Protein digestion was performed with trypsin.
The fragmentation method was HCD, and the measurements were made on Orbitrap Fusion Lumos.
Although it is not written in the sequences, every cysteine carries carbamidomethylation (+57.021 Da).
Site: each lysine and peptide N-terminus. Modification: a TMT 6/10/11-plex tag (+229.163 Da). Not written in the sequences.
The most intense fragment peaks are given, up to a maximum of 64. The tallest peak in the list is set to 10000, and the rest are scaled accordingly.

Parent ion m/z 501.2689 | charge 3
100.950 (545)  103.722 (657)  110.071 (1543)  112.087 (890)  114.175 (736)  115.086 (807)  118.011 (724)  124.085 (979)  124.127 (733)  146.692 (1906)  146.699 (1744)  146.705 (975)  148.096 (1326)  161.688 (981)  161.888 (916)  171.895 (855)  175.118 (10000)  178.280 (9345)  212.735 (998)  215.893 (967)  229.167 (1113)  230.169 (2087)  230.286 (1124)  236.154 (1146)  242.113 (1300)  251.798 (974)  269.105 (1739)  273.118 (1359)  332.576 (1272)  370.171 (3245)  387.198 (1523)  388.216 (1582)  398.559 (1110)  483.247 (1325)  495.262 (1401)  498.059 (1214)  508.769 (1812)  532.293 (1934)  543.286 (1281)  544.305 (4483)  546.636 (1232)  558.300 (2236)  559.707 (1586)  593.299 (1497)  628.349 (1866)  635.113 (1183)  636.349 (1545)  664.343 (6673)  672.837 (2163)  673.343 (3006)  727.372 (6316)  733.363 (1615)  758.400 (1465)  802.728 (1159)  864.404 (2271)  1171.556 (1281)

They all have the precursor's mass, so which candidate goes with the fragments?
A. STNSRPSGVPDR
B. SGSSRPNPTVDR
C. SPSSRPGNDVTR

A, which is STNSRPSGVPDR.

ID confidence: near certain
Peak annotations: y1+ (175.118), b11++ (664.343), y7+ (727.372), y3-NH3+ (370.171), b9++ (558.300), intact tag (230.169), b3+ (532.293), b8++ (508.769), b5++ (388.216), y3+ (387.198), y11++ (593.299), b5-NH3+ (758.400), p-H2O+++ (495.262), y2-NH3+ (273.118), internal-PSG (242.113), y5+ (543.286), imm. R-NH3 (112.087)